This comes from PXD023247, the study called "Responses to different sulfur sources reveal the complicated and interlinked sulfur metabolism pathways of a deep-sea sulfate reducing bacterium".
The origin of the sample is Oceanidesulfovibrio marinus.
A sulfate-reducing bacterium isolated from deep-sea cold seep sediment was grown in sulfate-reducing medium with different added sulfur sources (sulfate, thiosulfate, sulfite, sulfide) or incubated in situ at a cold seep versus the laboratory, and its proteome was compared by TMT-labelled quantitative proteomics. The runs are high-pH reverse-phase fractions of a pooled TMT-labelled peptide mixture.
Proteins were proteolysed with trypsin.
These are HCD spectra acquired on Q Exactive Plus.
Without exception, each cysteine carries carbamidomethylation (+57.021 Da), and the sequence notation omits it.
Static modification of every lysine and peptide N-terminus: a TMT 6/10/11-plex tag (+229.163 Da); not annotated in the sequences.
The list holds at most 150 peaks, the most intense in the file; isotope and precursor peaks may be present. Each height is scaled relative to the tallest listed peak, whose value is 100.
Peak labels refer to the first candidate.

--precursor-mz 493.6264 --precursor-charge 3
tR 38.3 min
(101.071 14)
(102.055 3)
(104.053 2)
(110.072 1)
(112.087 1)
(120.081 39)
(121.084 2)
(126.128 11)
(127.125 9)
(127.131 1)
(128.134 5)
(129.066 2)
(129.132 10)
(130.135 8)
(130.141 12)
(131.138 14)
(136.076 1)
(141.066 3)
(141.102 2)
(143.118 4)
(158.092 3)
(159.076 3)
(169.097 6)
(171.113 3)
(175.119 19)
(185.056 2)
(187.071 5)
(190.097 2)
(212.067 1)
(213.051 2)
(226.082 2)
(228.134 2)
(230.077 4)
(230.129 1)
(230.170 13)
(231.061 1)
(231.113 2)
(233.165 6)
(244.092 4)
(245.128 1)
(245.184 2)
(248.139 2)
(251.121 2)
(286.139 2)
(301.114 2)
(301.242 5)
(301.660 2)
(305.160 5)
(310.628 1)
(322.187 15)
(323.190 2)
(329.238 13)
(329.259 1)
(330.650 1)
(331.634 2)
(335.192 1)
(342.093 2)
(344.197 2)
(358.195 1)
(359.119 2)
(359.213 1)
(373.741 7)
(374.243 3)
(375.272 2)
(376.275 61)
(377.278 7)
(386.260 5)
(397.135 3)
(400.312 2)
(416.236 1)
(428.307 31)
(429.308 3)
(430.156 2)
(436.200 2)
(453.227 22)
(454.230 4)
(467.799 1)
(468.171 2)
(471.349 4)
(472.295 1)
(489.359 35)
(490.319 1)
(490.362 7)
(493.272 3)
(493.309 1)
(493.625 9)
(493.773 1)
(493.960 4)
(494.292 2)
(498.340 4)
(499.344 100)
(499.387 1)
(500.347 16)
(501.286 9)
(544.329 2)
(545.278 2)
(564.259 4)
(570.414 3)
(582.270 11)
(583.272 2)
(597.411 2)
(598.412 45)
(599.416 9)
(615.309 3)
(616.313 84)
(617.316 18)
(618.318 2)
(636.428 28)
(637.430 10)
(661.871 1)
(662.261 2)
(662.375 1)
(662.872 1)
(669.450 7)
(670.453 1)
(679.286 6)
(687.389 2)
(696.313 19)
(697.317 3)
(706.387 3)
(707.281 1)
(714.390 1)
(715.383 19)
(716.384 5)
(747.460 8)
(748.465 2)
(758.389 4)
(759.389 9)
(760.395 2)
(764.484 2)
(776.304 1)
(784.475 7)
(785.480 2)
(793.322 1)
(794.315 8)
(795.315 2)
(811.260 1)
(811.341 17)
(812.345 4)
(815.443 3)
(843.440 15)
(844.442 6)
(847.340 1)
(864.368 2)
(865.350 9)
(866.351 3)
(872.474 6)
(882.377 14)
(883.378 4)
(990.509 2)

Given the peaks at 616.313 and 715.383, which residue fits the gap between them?
Gap 99.070: valine (V), residue mass 99.068.

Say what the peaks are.
376.28 is y1 +K | 489.36 is y2 +I | 245.18 is y2^2 | 636.43 is y3 +F | 764.48 is y4 +Q | 386.26 is b2 +GV | 501.29 is b3 +D | 616.31 is b4 +D | 715.38 is b5 +V | 843.44 is b6 +Q | 990.51 is b7 +F | 471.35 is y2-H2O | 747.46 is y4-NH3 | 687.39 is a5 | 815.44 is a6 | 493.63 is prec^3 | 101.07 is imm. Q | 120.08 is imm. F | 230.17 is tag ion | 126.13 is reporter ion | 127.13 is reporter ion | 127.13 is reporter ion | 128.13 is reporter ion | 129.13 is reporter ion | 130.14 is reporter ion | 130.14 is reporter ion | 131.14 is reporter ion | 121.08 is imm. F iso1 | 377.28 is y1 iso1 | 490.36 is y2 iso1 | 493.96 is prec^3 iso1 | 494.29 is prec^3 iso2 | 617.32 is b4 iso1 | 618.32 is b4 iso2 | 637.43 is y3 iso1 | 716.38 is b5 iso1 | 748.47 is y4-NH3 iso1 | 844.44 is b6 iso1

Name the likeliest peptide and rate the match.
GVDDVQFIK 0.98
Further peaks fit a co-eluting peptide: VVAVADNEMFR, 3+, precursor 493.93. Ions: 175.12 is y1 | 322.19 is y2 | 428.31 is b2 | 453.23 is y3 | 499.34 is b3 | 582.27 is y4 | 598.41 is b4 | 669.45 is b5 | 696.31 is y5 | 784.48 is b6 | 811.34 is y6 | 882.38 is y7